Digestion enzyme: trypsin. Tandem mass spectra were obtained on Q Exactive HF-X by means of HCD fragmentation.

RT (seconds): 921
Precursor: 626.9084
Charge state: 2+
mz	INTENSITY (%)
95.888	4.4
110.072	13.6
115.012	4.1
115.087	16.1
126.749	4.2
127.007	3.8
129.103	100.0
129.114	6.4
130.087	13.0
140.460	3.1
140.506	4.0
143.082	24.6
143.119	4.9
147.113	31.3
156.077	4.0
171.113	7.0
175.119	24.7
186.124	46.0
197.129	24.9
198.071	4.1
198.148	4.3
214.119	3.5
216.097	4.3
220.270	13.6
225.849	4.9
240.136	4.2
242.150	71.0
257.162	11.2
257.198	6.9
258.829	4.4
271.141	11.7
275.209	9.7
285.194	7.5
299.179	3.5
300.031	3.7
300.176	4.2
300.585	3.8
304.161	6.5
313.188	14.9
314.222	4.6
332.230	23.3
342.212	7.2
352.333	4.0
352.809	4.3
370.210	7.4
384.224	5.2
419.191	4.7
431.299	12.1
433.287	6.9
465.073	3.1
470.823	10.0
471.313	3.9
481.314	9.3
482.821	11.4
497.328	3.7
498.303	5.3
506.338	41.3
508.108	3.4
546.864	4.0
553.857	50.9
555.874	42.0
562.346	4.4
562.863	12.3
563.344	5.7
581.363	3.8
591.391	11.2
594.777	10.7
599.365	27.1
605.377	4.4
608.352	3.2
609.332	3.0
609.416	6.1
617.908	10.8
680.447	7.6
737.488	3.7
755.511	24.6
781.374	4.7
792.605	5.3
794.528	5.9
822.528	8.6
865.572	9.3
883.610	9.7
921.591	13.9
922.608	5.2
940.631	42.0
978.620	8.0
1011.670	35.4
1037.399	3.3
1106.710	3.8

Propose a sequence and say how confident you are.
#1 AAVAGKKPVVGKK, 99%

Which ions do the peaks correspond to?
147.113: y(1)+
275.209: y(2)+
332.230: y(3)+
431.299: y(4)+
755.511: y(7)+
883.610: y(8)+
940.631: y(9)+
470.823: y(9)++
1011.670: y(10)+
506.338: y(10)++
555.874: y(11)++
591.391: y(12)++
143.082: b(2)+
242.150: b(3)+
313.188: b(4)+
370.210: b(5)+
498.303: b(6)+
822.528: b(9)+
921.591: b(10)+
978.620: b(11)+
1106.710: b(12)+
553.857: b(12)++
129.103: y(1)-H2O+
130.087: y(1)-NH3+
257.198: y(2)-H2O+
314.222: y(3)-H2O+
115.087: a(2)+
285.194: a(4)+
342.212: a(5)+
794.528: a(9)+
617.908: p-H2O++
143.119: internal-AV-CO
171.113: internal-AV
186.124: internal-GK
197.129: internal-PV
257.162: internal-AGK
481.314: internal-PVVGK

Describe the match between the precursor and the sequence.
The calculated m/z equals 626.9086; accordingly, the error equals -0.4 ppm.

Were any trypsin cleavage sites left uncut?
2, located after K6 and K12.

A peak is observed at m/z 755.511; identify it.
At m/z 755.511 the ion is y(7)+, which denotes the last 7 residues (KPVVGKK), charge 1+.